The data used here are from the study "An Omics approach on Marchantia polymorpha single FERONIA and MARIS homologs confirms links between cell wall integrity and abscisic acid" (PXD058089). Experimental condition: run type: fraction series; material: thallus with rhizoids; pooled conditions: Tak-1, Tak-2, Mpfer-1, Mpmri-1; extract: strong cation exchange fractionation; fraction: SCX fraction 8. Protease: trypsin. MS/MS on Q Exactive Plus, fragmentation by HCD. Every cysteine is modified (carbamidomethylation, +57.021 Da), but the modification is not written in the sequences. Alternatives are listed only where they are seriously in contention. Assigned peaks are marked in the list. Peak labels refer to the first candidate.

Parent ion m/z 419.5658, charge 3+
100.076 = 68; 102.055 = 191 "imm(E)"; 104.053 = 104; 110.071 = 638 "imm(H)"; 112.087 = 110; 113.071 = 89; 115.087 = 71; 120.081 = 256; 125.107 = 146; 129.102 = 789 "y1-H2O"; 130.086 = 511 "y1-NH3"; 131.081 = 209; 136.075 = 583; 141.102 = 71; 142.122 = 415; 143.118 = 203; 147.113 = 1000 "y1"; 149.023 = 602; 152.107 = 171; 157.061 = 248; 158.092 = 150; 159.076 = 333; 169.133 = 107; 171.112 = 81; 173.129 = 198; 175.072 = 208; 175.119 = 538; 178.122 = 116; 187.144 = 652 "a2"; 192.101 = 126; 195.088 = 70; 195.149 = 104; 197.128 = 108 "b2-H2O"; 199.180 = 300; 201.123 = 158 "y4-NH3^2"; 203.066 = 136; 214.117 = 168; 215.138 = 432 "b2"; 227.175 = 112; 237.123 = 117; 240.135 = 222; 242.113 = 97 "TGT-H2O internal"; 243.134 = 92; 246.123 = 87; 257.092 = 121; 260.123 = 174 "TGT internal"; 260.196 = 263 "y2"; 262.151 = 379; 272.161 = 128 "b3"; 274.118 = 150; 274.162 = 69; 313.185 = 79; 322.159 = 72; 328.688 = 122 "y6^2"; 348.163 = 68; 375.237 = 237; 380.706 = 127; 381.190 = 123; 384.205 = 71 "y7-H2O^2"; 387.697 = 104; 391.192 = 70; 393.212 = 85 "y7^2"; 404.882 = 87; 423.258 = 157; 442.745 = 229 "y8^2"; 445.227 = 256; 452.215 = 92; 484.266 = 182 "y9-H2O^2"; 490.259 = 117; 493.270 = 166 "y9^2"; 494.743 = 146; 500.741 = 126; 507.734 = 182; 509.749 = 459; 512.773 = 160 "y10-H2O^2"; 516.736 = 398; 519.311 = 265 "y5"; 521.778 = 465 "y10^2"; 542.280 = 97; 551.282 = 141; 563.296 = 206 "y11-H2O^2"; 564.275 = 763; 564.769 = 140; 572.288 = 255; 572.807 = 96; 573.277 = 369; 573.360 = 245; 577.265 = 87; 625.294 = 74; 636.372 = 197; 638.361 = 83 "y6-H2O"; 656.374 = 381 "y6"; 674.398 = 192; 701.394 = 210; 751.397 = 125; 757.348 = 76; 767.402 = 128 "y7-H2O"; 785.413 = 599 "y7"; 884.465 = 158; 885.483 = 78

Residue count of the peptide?
The peptide has 12 residues.

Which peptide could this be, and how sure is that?
- LTGTVEHTGTLK	confident